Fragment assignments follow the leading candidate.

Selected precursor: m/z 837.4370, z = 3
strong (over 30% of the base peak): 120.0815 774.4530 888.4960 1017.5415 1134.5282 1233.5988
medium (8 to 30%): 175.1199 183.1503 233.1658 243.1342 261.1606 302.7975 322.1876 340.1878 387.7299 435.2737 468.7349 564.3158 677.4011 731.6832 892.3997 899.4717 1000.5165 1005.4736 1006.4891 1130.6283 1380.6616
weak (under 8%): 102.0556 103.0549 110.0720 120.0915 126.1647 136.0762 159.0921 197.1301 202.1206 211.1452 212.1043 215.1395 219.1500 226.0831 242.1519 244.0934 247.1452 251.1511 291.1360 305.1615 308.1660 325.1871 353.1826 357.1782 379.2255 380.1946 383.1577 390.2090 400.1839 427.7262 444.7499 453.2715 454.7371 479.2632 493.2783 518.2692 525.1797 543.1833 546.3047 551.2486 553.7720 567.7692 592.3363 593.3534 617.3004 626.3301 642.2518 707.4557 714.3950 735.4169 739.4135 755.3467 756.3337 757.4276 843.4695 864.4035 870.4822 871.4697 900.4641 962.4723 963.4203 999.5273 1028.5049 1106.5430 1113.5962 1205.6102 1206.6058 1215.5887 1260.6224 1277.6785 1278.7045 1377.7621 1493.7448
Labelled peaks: 175.1199 is y1; 322.1876 is y2; 435.2737 is y3; 564.3158 is y4; 677.4011 is y5; 774.4530 is y6; 387.7299 is y6²⁺; 888.4960 is y7; 444.7499 is y7²⁺; 1017.5415 is y8; 1130.6283 is y9; 1277.6785 is y10; 383.1577 is b4; 543.1833 is b5; 642.2518 is b6; 755.3467 is b7; 892.3997 is b8; 1005.4736 is b9; 1134.5282 is b10; 567.7692 is b10²⁺; 1233.5988 is b11; 617.3004 is b11²⁺; 1380.6616 is b12; 1493.7448 is b13; 305.1615 is y2-NH3; 546.3047 is y4-H2O; 757.4276 is y6-NH3; 870.4822 is y7-H2O; 871.4697 is y7-NH3; 999.5273 is y8-H2O; 1000.5165 is y8-NH3; 1113.5962 is y9-NH3; 525.1797 is b5-H2O; 1215.5887 is b11-H2O; 864.4035 is a8; 183.1503 is internal PL-CO; 211.1452 is internal PL; 212.1043 is internal NP; 215.1395 is internal LE-CO; 219.1500 is internal VF-CO; 226.0831 is internal EN-H2O; 233.1658 is internal FL-CO; 243.1342 is internal LE; 244.0934 is internal EN; 247.1452 is internal VF; 251.1511 is internal LH; 261.1606 is internal FL; 325.1871 is internal NPL; 340.1878 is internal PLE; 357.1782 is internal LEN; 380.1946 is internal HLE; 453.2715 is internal PLEL; 479.2632 is internal HLEV; 493.2783 is internal LHLE; 102.0556 is imm. E; 110.0720 is imm. H; 120.0815 is imm. F
Potential peptides:
* [Gln->pyro-Glu]-QSPSC[Carbamidomethyl]VLHLEVFLENPLELFR (high, 99%)
Modifications: cyclisation to pyroglutamate on the N-terminus and carbamidomethylation on C5; Molecular formula: C115H176N28O33S; Theoretical neutral mass: 2509.2675 Da; Mass error: +8.6 ppm; Explained intensity: 80%; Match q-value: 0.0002; Measured neutral mass: 2509.289 Da

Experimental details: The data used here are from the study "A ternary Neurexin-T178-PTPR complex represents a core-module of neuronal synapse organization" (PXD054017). Organisms in this study: Mus musculus and Rattus norvegicus. Enzyme: trypsin. The fragments were produced by HCD.